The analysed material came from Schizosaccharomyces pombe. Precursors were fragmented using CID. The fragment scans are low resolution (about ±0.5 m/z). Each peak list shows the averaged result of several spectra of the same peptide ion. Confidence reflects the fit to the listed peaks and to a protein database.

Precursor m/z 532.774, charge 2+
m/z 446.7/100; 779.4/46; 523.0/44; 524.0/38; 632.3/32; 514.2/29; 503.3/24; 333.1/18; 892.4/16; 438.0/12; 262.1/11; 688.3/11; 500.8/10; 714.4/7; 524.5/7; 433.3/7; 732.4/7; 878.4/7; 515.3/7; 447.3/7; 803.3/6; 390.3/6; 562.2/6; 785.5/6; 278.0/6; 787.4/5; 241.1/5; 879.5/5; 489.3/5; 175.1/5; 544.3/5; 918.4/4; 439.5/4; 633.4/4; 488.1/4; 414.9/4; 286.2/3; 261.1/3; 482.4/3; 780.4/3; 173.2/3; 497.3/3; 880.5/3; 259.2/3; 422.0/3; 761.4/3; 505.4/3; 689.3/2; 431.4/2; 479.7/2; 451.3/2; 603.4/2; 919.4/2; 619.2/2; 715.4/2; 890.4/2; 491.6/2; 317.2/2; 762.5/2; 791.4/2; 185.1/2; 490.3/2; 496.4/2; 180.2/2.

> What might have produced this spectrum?
- TAIM[Oxidation]EGLASR (99%)

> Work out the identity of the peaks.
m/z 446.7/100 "y8++"; 779.4/46 "y7"; 523.0/44 "unassigned"; 524.0/38 "unassigned"; 632.3/32 "y6"; 514.2/29 "unassigned"; 503.3/24 "y5"; 333.1/18 "y3"; 892.4/16 "y8"; 438.0/12 "y8-H2O++"; 262.1/11 "y2"; 688.3/11 "unassigned"; 500.8/10 "unassigned"; 714.4/7 "b7-H2O"; 524.5/7 "unassigned"; 433.3/7 "b4"; 732.4/7 "b7"; 878.4/7 "unassigned"; 515.3/7 "unassigned"; 447.3/7 "unassigned"; 803.3/6 "b8"; 390.3/6 "unassigned"; 562.2/6 "b5"; 785.5/6 "b8-H2O"; 278.0/6 "unassigned"; 787.4/5 "unassigned"; 241.1/5 "unassigned"; 879.5/5 "unassigned"; 489.3/5 "unassigned"; 175.1/5 "y1"; 544.3/5 "b5-H2O"; 918.4/4 "unassigned"; 439.5/4 "unassigned"; 633.4/4 "y6 isotope"; 488.1/4 "unassigned"; 414.9/4 "unassigned"; 286.2/3 "b3"; 261.1/3 "unassigned"; 482.4/3 "unassigned"; 780.4/3 "y7 isotope"; 173.2/3 "b2"; 497.3/3 "unassigned"; 880.5/3 "unassigned"; 259.2/3 "unassigned"; 422.0/3 "unassigned"; 761.4/3 "y7-H2O"; 505.4/3 "unassigned"; 689.3/2 "unassigned"; 431.4/2 "unassigned"; 479.7/2 "unassigned"; 451.3/2 "unassigned"; 603.4/2 "unassigned"; 919.4/2 "unassigned"; 619.2/2 "b6"; 715.4/2 "b7-H2O isotope"; 890.4/2 "b9"; 491.6/2 "unassigned"; 317.2/2 "unassigned"; 762.5/2 "unassigned"; 791.4/2 "unassigned"; 185.1/2 "unassigned"; 490.3/2 "unassigned"; 496.4/2 "unassigned"; 180.2/2 "unassigned".